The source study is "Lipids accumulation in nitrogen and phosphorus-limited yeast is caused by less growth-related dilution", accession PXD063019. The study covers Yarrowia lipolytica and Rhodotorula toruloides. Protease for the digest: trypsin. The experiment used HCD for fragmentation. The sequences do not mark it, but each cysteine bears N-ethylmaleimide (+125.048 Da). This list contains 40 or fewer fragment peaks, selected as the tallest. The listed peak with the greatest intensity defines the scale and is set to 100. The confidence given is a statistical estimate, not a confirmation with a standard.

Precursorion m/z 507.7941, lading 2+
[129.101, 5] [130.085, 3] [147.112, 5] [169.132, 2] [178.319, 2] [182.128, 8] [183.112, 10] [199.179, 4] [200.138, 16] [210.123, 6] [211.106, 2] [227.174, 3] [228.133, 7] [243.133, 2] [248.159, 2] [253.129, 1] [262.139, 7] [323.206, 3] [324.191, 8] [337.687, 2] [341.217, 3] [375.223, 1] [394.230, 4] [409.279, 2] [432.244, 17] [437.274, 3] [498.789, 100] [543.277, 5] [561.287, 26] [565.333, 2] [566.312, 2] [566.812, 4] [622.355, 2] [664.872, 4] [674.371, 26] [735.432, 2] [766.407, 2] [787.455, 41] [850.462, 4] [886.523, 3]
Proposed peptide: QVLLEGLDK
Match confidence: secure, 99%
Mods: none; Elemental formula: C45H79N11O15; Theoretical neutral mass: 1013.5757 Da; Share of listed intensity explained: 90%; Bond coverage: 8 of 8; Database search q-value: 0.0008; Neutral mass: 1013.574 Da; Order not shown by the fragments: none
Peaks accounted for: y1 +K = 147.112; y2 +D = 262.139; y3 +L = 375.223; y4 +G = 432.244; y5 +E = 561.287; y6 +L = 674.371; y6(2+) = 337.687; y7 +L = 787.455; y7(2+) = 394.230; y8 +V = 886.523; b2 +QV = 228.133; b3 +L = 341.217; y1-H2O = 129.101; y1-NH3 = 130.085; y5-H2O = 543.277; b2-H2O = 210.123; b2-NH3 = 211.106; b3-H2O = 323.206; b3-NH3 = 324.191; b4-NH3 = 437.274; b5-H2O = 565.333; b5-NH3 = 566.312; b6-H2O = 622.355; b7-H2O = 735.432; b8-H2O = 850.462; a2 = 200.138; parent-H2O(2+) = 498.789; int(LL-CO) = 199.179; int(LL) = 227.174; int(LE) = 243.133